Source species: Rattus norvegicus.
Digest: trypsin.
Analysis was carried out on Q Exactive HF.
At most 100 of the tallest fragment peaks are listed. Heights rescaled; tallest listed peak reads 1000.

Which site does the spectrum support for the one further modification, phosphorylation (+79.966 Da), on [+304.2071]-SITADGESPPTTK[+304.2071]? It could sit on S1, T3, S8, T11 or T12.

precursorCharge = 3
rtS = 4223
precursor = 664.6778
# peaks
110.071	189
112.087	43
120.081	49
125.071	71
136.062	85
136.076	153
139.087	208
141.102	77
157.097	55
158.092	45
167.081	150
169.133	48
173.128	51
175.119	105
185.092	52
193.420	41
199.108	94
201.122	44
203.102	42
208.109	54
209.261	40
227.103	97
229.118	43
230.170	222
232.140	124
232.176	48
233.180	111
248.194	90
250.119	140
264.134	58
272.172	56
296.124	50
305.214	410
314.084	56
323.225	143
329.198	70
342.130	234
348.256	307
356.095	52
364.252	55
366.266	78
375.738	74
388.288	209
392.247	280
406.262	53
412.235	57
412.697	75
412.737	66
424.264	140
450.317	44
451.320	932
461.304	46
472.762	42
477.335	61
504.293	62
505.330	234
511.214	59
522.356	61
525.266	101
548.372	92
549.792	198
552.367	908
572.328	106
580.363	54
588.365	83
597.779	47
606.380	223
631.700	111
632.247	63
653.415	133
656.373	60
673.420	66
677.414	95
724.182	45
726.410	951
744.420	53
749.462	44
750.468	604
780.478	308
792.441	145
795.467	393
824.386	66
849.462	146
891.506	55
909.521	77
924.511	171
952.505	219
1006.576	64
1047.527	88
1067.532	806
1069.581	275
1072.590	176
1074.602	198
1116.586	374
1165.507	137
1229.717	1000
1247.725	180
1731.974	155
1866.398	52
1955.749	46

S8 carries the modification: [+304.2071]-SITADGES[+79.9663]PPTTK[+304.2071]. S8, not T11, is consistent with y5^2+ at 424.264, y3 at 653.415 and y4 at 750.468. Supporting ion data: y5^2+ at 424.264, y2 at 552.367 and y4 at 750.468. Fit: S8, not T12. Localization to S8 is in line with b3 at 606.380, b5 at 792.441 and b6 at 849.462; localization to T3 is not.

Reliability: 99%
Fragment matches:
| m/z | ion |
|---|---|
| 451.320 | y1 |
| 552.367 | y2 |
| 750.468 | y4 |
| 305.214 | tag ion |
| 392.247 | b1 |
| 505.330 | b2 |
| 606.380 | b3 |
| 849.462 | b6 |
| 792.441 | b5 |
| 424.264 | y5^2+ |
| 653.415 | y3 |
| 677.414 | b4 |
| 1047.527 | b8-H3PO4 |
| 588.365 | b3-H2O |
| 375.738 | y4^2+ |
| 477.335 | a2 |
| 364.252 | a1 |